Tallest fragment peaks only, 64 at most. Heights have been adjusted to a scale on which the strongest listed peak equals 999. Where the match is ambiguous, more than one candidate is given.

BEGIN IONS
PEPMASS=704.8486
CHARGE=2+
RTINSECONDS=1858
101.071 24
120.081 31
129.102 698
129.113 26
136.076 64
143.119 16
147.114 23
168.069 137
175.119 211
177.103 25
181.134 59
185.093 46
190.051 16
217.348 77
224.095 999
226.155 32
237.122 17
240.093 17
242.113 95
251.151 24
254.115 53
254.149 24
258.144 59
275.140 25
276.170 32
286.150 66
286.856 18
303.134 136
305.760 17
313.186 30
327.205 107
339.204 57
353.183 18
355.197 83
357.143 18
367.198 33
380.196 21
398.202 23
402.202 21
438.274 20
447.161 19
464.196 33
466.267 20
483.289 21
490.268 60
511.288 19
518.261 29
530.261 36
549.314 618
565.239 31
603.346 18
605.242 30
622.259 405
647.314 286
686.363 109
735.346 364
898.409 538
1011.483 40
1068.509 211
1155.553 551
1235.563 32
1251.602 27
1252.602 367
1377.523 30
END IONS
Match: [+57.0215]-VPSGLYLGTC[+57.0215]ER
Confidence in the match: 0.90
Other candidates: n/a
Cleavages seen: 10 of 11; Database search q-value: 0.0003; Taxon: Mus musculus
Fragment annotation:
175.119: y1
464.196: y3
565.239: y4
622.259: y5
735.346: y6
898.409: y7
1011.483: y8
1068.509: y9
1155.553: y10
1252.602: y11
254.149: b2
398.202: b4
511.288: b5
286.150: y2-18
447.161: y3-17
605.242: y5-17
1235.563: y11-17
380.196: b4-18
129.102: a1
226.155: a2
313.186: a3
185.093: internal PS
242.113: internal PSG
258.144: internal SGL
355.197: internal PSGL
518.261: internal PSGLY
129.113: R immonium
136.076: Y immonium

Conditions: Taxonomy: Mus musculus. The study asks whether intra-articular senolytic treatment (UBX0101, a p53/MDM2 interaction inhibitor) changes oxidative post-translational modifications (advanced glycation and lipoxidation end products) and protein abundance in knee joint cartilage of young and aged mice with surgically induced osteoarthritis. Young (10 week) and aged (19 month) male mice received anterior cruciate ligament transection and then vehicle or UBX0101 injections, and cartilage proteins were analysed by label-free proteomics. Recorded for this sample: strain: C57BL/6; material: knee joint cartilage; health: osteoarthritis (anterior cruciate ligament transection). Digest: trypsin. Spectra from Q Exactive HF.